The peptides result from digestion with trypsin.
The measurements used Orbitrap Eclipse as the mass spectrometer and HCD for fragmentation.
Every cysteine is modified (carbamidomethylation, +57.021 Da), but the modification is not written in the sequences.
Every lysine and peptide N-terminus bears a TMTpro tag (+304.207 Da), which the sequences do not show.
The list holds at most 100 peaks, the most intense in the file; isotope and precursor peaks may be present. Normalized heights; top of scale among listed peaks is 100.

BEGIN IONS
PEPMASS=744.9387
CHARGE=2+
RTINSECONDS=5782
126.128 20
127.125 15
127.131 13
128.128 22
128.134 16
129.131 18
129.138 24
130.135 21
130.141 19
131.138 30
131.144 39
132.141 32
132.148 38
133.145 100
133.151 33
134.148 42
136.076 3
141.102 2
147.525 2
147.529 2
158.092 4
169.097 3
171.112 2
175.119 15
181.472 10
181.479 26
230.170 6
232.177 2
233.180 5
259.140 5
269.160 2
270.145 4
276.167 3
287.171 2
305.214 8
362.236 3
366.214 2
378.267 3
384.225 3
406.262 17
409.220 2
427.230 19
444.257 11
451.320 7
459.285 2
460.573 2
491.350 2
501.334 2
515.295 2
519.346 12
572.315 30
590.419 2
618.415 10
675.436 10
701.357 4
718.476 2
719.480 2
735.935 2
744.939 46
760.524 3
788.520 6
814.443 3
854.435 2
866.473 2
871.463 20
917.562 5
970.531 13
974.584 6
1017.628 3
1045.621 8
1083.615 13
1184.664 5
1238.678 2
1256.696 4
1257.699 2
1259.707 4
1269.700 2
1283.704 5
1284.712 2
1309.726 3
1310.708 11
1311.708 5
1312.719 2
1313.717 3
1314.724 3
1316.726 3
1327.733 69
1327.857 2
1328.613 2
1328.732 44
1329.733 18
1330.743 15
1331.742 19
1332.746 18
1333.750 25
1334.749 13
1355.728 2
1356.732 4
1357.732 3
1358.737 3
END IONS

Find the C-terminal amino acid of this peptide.
Residue: arginine (R).

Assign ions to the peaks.
- y1, 175.12
- y2, 276.17
- y4, 444.26
- y5, 515.30
- y6, 572.32
- y7, 701.36
- y8, 814.44
- y9, 871.46
- y10, 970.53
- y11, 1083.62
- b1, 406.26
- b2, 519.35
- b3, 618.42
- b4, 675.44
- b5, 788.52
- b6, 917.56
- b7, 974.58
- b8, 1045.62
- y1-NH3, 158.09
- y2-NH3, 259.14
- y4-NH3, 427.23
- y9-NH3, 854.44
- b2-H2O, 501.33
- a1, 378.27
- a2, 491.35
- a3, 590.42
- a5, 760.52
- a8, 1017.63
- precursor-H2O++, 735.94
- precursor++, 744.94
- internal AP-CO, 141.10
- internal AP, 169.10
- internal GL, 171.11
- internal PAT, 270.15
- intact tag, 305.21
- reporter, 126.13
- reporter, 127.13
- reporter, 127.13
- reporter, 128.13
- reporter, 128.13
- reporter, 129.13
- reporter, 129.14
- reporter, 130.14
- reporter, 130.14
- reporter, 131.14
- reporter, 131.14
- reporter, 132.14
- reporter, 132.15
- reporter, 133.15
- reporter, 133.15
- reporter, 134.15

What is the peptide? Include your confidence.
TLVGLEGAPATR 0.99

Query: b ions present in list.
b1, b2, b3, b4, b5, b6, b7 and b8.

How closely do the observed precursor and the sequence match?
The deviation from the calculated m/z of 744.9389 is -0.3 ppm.

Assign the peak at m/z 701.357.
mz=701.357; ion=y7; description=the last 7 residues (EGAPATR), charge 1+